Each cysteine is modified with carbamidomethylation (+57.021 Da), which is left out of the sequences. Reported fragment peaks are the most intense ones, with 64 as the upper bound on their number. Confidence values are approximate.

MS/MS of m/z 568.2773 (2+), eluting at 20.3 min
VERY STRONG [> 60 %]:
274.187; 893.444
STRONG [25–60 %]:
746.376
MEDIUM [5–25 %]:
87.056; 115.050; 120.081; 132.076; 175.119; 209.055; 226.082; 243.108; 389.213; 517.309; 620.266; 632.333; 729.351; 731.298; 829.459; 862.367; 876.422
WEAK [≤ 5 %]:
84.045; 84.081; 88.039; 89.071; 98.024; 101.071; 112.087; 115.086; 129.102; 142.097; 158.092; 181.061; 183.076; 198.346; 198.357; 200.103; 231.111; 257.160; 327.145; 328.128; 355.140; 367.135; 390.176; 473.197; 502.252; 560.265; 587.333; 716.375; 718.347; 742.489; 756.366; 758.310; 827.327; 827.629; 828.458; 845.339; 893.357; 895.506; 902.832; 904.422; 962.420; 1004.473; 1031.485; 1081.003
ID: NQFNDKDVR
ID confidence: firm, 99%
Mods: none
Chemical formula: C47H74N16O17
Error: -1.5 ppm
Measured neutral mass: 1134.540 Da
Interpreted peaks: 84.045 -> imm. Q-17, 84.081 -> imm. K-17, 87.056 -> a1, 88.039 -> imm. D, 101.071 -> imm. Q, 112.087 -> imm. R-17, 120.081 -> imm. F, 158.092 -> y1-17, 175.119 -> y1, 226.082 -> b2-17, 243.108 -> b2, 257.160 -> y2-17, 274.187 -> y2, 389.213 -> y3, 390.176 -> b3, 473.197 -> int. NDKD, 502.252 -> y8-18(2+), 517.309 -> y4, 632.333 -> y5, 729.351 -> y6-17, 746.376 -> y6, 845.339 -> b7-17, 862.367 -> b7, 876.422 -> y7-17, 893.444 -> y7, 1004.473 -> y8-17

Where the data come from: Biological source: Schistosoma mansoni. Sample details: material: esophageal fragment of adult worm; time: adult, 45 days after mouse infection. Proteolysis was carried out with trypsin. Which instrument? Q Exactive HF.